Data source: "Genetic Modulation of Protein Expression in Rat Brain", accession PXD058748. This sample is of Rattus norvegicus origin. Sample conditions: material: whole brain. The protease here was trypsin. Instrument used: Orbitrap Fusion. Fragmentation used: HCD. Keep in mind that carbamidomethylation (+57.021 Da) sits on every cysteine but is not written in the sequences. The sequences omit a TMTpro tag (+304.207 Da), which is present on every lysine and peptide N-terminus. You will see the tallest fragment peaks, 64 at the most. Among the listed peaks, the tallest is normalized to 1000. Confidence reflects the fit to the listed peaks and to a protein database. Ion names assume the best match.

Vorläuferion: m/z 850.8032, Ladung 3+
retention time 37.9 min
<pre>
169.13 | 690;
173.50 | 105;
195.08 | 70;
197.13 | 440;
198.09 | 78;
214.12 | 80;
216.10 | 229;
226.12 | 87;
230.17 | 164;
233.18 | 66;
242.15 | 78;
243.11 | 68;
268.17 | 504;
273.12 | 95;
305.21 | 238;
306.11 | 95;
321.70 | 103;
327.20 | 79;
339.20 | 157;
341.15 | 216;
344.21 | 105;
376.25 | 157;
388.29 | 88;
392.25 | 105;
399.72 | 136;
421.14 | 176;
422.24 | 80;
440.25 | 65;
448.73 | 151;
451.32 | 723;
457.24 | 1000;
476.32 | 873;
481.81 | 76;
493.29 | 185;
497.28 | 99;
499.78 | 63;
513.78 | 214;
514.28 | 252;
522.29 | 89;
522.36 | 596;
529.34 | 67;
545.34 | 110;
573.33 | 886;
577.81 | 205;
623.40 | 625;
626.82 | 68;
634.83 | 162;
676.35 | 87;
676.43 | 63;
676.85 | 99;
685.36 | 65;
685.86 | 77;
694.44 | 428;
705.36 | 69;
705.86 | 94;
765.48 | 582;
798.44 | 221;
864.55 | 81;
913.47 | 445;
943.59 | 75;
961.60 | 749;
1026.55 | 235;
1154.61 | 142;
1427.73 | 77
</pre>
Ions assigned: {"451.32": "y(1) +K", "522.36": "y(2) +A", "623.40": "y(3) +T", "694.44": "y(4) +A", "765.48": "y(5) +A", "864.55": "y(6) +V", "961.60": "y(7) +P", "376.25": "b(1) +A", "676.43": "y(4)-H2O", "943.59": "y(7)-H2O", "573.33": "b(3)-CH4SO", "798.44": "b(5)-CH4SO", "913.47": "b(6)-CH4SO", "1026.55": "b(7)-CH4SO", "1154.61": "b(8)-CH4SO", "242.15": "internal VAA", "268.17": "internal PVA", "273.12": "internal NTG", "339.20": "internal PVAA", "341.15": "internal PQD", "440.25": "internal PVAAT", "457.24": "internal LQNT", "305.21": "tag ion"}
Possible peptides: {"AM(ox)NPQDLQNTGVPVAATAK": "fairly confident, 90%"}
Modified residues: oxidation on M2 | Molecular formula: C97[13C]14H186N26[15N]4O35S | Calculated monoisotopic mass: 2549.3769 Da | Matched intensity: 57% | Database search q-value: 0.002 | Residues whose order the peaks leave open: M2-V12